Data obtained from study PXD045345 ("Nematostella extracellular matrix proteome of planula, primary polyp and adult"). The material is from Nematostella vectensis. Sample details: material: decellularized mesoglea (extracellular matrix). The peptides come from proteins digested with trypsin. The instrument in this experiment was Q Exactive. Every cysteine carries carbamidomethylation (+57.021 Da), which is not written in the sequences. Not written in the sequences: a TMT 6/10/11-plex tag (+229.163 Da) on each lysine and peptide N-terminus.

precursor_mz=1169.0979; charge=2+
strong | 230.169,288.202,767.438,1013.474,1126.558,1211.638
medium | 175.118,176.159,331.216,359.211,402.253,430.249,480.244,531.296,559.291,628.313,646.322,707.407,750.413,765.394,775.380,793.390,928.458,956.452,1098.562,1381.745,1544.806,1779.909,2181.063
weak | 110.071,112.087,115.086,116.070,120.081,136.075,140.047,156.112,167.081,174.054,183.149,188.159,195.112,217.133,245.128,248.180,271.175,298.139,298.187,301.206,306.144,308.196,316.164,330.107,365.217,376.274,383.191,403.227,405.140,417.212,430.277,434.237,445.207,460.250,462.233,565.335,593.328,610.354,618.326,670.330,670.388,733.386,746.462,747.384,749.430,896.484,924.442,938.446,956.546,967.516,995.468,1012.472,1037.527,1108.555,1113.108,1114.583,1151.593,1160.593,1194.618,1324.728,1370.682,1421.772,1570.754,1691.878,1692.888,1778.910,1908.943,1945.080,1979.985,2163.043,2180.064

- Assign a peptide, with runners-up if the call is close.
  EAESFYGIPFAEPPIGDLR, probability 99%

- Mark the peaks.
  R-17 immonium 112.087
F immonium 120.081
Y immonium 136.075
y1 175.118
internal PP 195.112
internal PF-28 217.133
cleaved tag 230.169
internal PF 245.128
y2-17 271.175
y2 288.202
internal AEP 298.139
internal PPI 308.196
internal PFA 316.164
a1 331.216
b1 359.211
internal PPIG 365.217
internal PIGD 383.191
a2 402.253
y3 403.227
b2 430.249
internal PFAE 445.207
y4 460.250
internal PPIGD 480.244
a3 531.296
b3 559.291
internal PPIGDL 593.328
a4 618.326
b4-18 628.313
b4 646.322
y6 670.388
y7-18 749.430
y7-17 750.413
a5 765.394
y7 767.438
b5-18 775.380
b5 793.390
y8 896.484
a6 928.458
b6-18 938.446
b6 956.452
y9 967.516
b7-18 995.468
b7 1013.474
a8 1098.562
b8-18 1108.555
y10 1114.583
b8 1126.558
p-17^2+ 1160.593
y11-17 1194.618
y11 1211.638
y12 1324.728
b10 1370.682
y13 1381.745
y14 1544.806
b12 1570.754
y15 1691.878
y16 1778.910

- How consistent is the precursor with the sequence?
  Calculated m/z: 1169.1019; error: -3.4 ppm.

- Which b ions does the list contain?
  b1, b2, b3, b4, b5, b6, b7, b8, b10 and b12.

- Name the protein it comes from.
  Carboxylic ester hydrolase (NEMVEDRAFT_v1g191125, A7SLM2), residues 52 to 70; number of other genes with the same peptide: 1.